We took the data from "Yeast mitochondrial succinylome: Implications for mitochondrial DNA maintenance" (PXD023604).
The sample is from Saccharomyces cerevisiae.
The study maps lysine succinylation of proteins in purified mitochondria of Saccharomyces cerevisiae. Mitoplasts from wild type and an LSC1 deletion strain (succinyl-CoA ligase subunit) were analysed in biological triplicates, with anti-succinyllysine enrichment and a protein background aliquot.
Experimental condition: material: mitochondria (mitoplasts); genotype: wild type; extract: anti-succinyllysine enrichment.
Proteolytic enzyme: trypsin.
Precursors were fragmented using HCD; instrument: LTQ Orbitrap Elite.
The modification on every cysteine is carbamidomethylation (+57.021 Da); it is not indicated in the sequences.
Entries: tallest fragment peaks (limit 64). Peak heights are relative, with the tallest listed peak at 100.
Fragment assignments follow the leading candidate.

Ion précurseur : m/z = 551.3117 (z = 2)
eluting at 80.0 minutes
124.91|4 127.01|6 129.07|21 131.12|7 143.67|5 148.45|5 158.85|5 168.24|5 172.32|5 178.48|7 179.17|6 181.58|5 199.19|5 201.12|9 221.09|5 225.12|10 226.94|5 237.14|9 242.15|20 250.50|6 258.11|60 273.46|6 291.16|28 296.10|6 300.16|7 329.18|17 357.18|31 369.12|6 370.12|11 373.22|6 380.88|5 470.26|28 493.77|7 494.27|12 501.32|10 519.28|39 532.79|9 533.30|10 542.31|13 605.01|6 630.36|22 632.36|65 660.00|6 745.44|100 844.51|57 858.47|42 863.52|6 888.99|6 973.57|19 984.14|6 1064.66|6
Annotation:
mz,ion
291.16,y3 +GSK
519.28,y4 +K(succ)
632.36,y5 +I
745.44,y6 +L
373.22,y6^2
844.51,y7 +V
129.07,b2 +GA
258.11,b3 +E
357.18,b4 +V
470.26,b5 +L
329.18,a4
542.31,precursor-H2O^2
Candidate: GAEVLIK(succ)GSK - 85%
Mods: succinylation on K7
Chemical formula: C48H84N12O17
Precursor error: +1.0 ppm
Matched intensity: 58%
Cleavages seen: 6 of 9
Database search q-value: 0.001
Species: Saccharomyces cerevisiae
Cleavage: one end was not made by the enzyme
Order not shown by the fragments: G1-A2, G8-K10